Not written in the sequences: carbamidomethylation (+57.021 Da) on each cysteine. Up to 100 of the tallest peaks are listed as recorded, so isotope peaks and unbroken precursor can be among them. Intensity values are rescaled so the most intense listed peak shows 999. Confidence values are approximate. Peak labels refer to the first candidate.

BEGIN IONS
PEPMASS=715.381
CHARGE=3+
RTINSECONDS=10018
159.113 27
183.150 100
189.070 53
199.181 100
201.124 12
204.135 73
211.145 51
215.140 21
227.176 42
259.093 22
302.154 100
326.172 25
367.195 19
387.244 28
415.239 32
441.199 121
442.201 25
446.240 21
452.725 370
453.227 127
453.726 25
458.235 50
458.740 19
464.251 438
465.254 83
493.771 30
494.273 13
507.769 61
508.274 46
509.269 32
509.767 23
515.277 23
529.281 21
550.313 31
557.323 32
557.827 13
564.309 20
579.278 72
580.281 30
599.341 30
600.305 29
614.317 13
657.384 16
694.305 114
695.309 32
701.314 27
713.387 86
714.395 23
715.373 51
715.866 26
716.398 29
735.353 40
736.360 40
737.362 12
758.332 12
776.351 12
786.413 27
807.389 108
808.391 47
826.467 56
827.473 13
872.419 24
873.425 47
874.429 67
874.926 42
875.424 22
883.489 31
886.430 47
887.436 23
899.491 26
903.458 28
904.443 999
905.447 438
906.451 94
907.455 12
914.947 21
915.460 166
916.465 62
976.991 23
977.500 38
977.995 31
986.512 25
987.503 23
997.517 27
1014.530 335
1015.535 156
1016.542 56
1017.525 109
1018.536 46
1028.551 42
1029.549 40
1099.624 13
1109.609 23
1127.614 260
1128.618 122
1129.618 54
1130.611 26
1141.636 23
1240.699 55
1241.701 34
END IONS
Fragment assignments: 204.135 [y2] | 367.195 [y3] | 464.251 [y4] | 579.278 [y5] | 694.305 [y6] | 807.389 [y7] | 904.443 [y8] | 452.725 [y8^2] | 1017.525 [y9] | 509.269 [y9^2] | 189.070 [b2] | 302.154 [b3] | 415.239 [b4] | 529.281 [b5] | 786.413 [b7] | 915.460 [b8] | 458.235 [b8^2] | 1014.530 [b9] | 507.769 [b9^2] | 1127.614 [b10] | 564.309 [b10^2] | 1240.699 [b11] | 446.240 [y4-H2O] | 886.430 [y8-H2O] | 1109.609 [b10-H2O] | 387.244 [a4] | 1099.624 [a10] | 183.150 [internal LP-CO] | 199.181 [internal LI-CO] | 211.145 [internal LP] | 227.176 [internal LI] | 259.093 [internal EE] | 326.172 [internal PLD] | 441.199 [internal PLDN(+0.98)] | 701.314 [internal PLDN(+0.98)PY] | 442.201 [internal PLDN(+0.98) 13C] | 453.227 [y8^2 13C] | 453.726 [y8^2 13C2] | 458.740 [b8^2 13C] | 465.254 [y4 13C] | 508.274 [b9^2 13C] | 509.767 [y9^2 13C] | 580.281 [y5 13C] | 695.309 [y6 13C] | 808.391 [y7 13C] | 887.436 [y8-H2O 13C] | 905.447 [y8 13C] | 906.451 [y8 13C2] | 907.455 [y8 13C3] | 916.465 [b8 13C] | 1015.535 [b9 13C] | 1016.542 [b9 13C2] | 1018.536 [y9 13C] | 1128.618 [b10 13C] | 1129.618 [b10 13C2] | 1241.701 [b11 13C]
Peptide call: MGLINKEEVLLPLDN(+0.98)PYGK
ID confidence: 0.99
Monoisotopic mass: 2143.1235 Da
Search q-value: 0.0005
Source protein: Uricase (Uox, P25688)
Species: Mus musculus

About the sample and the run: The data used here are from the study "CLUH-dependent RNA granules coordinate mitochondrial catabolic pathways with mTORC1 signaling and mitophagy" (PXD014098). Sample organism: Mus musculus. Experimental condition: material: primary hepatocytes; genotype: liver-specific Cluh knockout. The enzyme used for digestion was trypsin. MS instrument: Q Exactive | fragmentation: HCD.